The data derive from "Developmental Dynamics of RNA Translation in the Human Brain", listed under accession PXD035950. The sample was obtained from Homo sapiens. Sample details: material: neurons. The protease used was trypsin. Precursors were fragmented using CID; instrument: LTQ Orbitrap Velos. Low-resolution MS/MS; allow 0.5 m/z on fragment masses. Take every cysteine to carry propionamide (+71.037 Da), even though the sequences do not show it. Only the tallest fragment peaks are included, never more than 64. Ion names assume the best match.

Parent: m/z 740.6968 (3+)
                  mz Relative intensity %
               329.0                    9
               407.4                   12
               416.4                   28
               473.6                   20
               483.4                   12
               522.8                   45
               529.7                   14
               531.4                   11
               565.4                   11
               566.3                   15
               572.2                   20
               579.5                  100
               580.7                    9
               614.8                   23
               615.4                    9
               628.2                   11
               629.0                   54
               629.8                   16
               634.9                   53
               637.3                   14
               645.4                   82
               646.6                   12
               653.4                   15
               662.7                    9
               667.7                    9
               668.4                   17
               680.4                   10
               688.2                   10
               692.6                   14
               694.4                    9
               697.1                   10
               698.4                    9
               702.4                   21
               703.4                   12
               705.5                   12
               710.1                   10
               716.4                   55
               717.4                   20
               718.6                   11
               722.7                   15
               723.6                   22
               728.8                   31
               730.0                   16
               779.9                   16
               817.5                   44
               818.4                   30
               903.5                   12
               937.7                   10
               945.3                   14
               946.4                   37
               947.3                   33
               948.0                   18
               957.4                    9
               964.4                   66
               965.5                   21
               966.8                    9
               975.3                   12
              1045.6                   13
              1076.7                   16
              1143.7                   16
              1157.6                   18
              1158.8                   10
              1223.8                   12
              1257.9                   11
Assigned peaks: 416.4 [y4], 531.4 [y5], 579.5 [b10^2], 629.0 [b11^2], 645.4 [y6], 702.4 [b12^2], 716.4 [y7], 717.4 [y7 M+1], 817.5 [y8], 937.7 [b17-18^2], 946.4 [b17^2], 964.4 [y9], 965.5 [y9 M+1], 975.3 [b18^2], 1157.6 [b10]
Candidate: ISPFHEFAEVVFTANDSGPR
Est. probability: 99%
Modified residues: none
Molecular formula: C101H146N26O31
Precursor mass error: +1.7 ppm
Share of listed intensity explained: 43%
Protein: Transthyretin (TTR, O46375)
Location: 104-123
Residues the ladder does not order: I1-V10, P19-R20